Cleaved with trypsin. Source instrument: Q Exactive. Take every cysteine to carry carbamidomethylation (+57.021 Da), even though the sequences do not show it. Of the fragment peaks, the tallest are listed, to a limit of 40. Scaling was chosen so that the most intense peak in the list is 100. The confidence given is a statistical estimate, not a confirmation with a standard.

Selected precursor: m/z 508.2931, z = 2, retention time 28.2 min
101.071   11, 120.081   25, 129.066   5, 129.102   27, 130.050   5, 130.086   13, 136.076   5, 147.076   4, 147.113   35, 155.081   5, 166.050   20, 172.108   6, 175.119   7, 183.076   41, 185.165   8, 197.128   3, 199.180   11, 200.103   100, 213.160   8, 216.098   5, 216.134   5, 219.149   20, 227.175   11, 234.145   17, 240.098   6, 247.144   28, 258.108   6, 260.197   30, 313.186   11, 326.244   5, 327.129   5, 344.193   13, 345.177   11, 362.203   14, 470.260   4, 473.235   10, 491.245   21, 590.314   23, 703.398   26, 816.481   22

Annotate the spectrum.
147.113 = y1 | 234.145 = y2 | 362.203 = y3 | 491.245 = y4 | 590.314 = y5 | 703.398 = y6 | 816.481 = y7 | 200.103 = b2 | 313.186 = b3 | 129.102 = y1-H2O | 130.086 = y1-NH3 | 216.134 = y2-H2O | 344.193 = y3-H2O | 345.177 = y3-NH3 | 473.235 = y4-H2O | 183.076 = b2-NH3 | 172.108 = a2 | 185.165 = LV-CO internal | 199.180 = IL-CO internal | 213.160 = LV internal | 216.098 = QS internal | 227.175 = IL internal | 240.098 = EQ-H2O internal | 258.108 = EQ internal | 326.244 = ILV internal | 470.260 = LVEQ internal | 101.071 = Imm-Q

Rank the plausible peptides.
AQILVEQSK [very strong, 99%]

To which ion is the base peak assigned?
At m/z 200.103: b2, corresponding to the first 2 residues (AQ), charge 1+.

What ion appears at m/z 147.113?
m/z 147.113 is identified as y1, representing the last residue (K), charge 1+.